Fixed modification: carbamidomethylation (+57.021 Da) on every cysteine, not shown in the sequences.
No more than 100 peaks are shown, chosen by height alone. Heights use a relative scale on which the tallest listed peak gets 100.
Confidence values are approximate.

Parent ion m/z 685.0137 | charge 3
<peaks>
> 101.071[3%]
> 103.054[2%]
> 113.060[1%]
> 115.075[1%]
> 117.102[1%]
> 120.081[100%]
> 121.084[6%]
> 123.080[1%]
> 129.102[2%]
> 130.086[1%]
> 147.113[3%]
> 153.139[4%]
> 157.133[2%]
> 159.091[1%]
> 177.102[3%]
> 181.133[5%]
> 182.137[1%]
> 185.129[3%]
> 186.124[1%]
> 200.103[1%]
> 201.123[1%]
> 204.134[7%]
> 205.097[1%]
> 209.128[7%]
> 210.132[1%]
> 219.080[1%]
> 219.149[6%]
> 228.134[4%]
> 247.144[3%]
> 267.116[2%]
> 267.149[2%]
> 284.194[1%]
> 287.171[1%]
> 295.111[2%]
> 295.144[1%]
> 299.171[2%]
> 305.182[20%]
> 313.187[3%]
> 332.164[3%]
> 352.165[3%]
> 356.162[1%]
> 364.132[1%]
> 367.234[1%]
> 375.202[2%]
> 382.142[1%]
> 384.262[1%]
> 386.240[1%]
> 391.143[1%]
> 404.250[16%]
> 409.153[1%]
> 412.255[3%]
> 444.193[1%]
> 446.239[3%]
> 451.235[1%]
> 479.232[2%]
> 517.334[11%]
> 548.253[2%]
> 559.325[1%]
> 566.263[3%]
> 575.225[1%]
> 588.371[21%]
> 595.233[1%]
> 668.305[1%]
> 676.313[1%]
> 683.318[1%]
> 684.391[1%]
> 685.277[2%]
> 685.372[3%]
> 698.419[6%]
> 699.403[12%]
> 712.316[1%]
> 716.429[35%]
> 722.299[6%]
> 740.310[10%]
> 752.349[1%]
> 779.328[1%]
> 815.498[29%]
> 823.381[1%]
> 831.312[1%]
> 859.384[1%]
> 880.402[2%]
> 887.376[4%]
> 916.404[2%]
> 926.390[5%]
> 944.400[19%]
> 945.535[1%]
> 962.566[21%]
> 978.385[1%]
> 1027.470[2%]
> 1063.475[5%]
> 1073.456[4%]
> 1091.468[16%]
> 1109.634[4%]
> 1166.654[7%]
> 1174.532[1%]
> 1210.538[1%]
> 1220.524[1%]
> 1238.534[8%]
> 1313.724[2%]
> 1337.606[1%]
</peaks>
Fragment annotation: no ion series assigned
Leading candidate: no reliable match
Measured neutral mass: 2052.019 Da

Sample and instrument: Sample source (organism): Nicotiana benthamiana. Sample conditions: material: leaf nuclear fractions and isolated Cajal bodies; extract: fluorescence-activated sorted nuclei and particles, crosslink reversed; method: label-free, Orbitrap Exploris 480, top20 HCD; pooled peak list. Peptides were produced with trypsin as the protease. Charge deconvolution was applied to those fragments whose charge was readable.